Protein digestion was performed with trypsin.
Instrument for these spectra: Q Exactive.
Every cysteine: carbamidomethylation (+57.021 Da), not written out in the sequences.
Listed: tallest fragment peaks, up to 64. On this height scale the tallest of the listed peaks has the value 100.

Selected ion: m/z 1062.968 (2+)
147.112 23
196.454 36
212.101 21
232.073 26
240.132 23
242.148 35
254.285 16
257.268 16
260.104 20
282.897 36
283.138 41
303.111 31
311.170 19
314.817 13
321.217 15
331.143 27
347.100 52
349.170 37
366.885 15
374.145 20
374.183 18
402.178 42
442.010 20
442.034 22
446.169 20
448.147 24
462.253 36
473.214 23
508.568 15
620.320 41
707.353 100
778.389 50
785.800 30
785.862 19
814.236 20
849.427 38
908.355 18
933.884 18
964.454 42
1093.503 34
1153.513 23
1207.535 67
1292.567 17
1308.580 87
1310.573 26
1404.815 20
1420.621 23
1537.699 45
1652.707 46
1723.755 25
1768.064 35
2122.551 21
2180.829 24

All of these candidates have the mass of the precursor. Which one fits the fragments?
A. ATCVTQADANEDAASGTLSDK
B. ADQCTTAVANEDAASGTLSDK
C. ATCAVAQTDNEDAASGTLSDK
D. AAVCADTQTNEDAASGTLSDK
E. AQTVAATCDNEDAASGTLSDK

D

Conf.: firm
Matched peaks: 147.112 -> y1, 232.073 -> internal CA, 242.148 -> b3, 260.104 -> internal VC, 331.143 -> internal AVC, 347.100 -> internal CAD, 349.170 -> y3, 374.183 -> a4, 402.178 -> b4, 446.169 -> internal VCAD, 448.147 -> internal CADT, 462.253 -> y4, 473.214 -> b5, 620.320 -> y6, 707.353 -> y7, 778.389 -> y8, 849.427 -> y9, 933.884 -> y18-NH3²⁺, 964.454 -> y10, 1093.503 -> y11, 1207.535 -> y12, 1308.580 -> y13, 1537.699 -> y15, 1652.707 -> y16, 1723.755 -> y17